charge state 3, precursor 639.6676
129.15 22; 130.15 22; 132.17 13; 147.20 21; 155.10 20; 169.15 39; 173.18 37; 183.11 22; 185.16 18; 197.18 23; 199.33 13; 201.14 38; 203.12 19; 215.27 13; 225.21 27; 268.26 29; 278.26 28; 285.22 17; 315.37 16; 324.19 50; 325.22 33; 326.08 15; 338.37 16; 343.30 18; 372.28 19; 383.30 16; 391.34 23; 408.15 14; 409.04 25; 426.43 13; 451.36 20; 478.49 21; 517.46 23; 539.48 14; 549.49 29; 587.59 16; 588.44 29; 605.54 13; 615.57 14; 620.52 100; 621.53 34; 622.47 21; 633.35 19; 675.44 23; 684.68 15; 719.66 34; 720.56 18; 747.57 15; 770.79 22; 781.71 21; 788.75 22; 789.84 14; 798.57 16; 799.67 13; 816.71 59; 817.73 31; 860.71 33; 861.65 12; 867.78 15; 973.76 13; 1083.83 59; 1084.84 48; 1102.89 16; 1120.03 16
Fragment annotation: 147.20 y1 | 278.26 y2 | 391.34 y3 | 478.49 y4 | 549.49 y5 | 620.52 y6 | 719.66 y7 | 816.71 y8 | 409.04 y8(2+) | 201.14 b2 | 798.57 b7 | 130.15 y1-17 | 173.18 a2 | 621.53 y6 iso1 | 817.73 y8 iso1
Matches:
#1 EAILSHFSTDPVAASIMK, probability 99%
Elemental formula: C85H137N21O27S
Monoisotopic mass: 1915.9713 Da
Precursor mass error: +5.0 ppm
Matched intensity: 34%
Bonds covered: 10 of 17
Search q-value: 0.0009
Order not fixed by the main ion series: E1-A2, I3-F7, S8-D10

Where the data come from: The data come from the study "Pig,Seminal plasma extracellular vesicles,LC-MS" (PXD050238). Biological source: Sus scrofa domesticus. The sample: strain: Yorkshire; material: seminal plasma extracellular vesicles; extract: ultracentrifugation-isolated vesicles, urea lysis, FASP trypsin digest. Proteins were subjected to digestion with trypsin. For these measurements the instrument was Orbitrap Fusion and fragmentation was done by HCD. Expect fragment mass errors of up to 0.5 m/z.